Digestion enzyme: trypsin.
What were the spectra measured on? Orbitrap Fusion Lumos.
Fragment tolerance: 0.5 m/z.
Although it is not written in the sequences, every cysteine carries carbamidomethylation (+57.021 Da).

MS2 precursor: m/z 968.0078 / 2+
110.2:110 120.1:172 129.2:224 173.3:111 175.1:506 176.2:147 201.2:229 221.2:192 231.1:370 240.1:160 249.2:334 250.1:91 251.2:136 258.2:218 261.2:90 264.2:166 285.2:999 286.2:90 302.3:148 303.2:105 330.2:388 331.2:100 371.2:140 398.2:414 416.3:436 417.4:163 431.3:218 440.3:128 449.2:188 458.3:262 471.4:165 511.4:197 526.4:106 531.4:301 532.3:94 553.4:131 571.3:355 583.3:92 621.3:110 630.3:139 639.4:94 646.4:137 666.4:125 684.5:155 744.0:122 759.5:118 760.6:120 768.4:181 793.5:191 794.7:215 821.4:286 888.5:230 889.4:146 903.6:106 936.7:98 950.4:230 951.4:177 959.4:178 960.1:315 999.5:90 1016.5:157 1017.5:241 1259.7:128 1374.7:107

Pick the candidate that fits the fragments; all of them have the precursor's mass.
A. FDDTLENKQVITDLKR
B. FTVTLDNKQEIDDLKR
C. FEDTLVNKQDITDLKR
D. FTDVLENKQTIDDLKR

B: FTVTLDNKQEIDDLKR.

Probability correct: 99%
Fragment matches: 175.1 [y1], 303.2 [y2], 416.3 [y3], 531.4 [y4], 646.4 [y5], 759.5 [y6], 888.5 [y7], 1016.5 [y8], 744.0 [y12^2+], 794.7 [y13^2+], 249.2 [b2], 449.2 [b4], 285.2 [y2-H2O], 398.2 [y3-H2O], 999.5 [y8-NH3], 231.1 [b2-H2O], 330.2 [b3-H2O], 431.3 [b4-H2O], 221.2 [a2], 417.4 [y3 13C], 532.3 [y4 13C], 889.4 [y7 13C]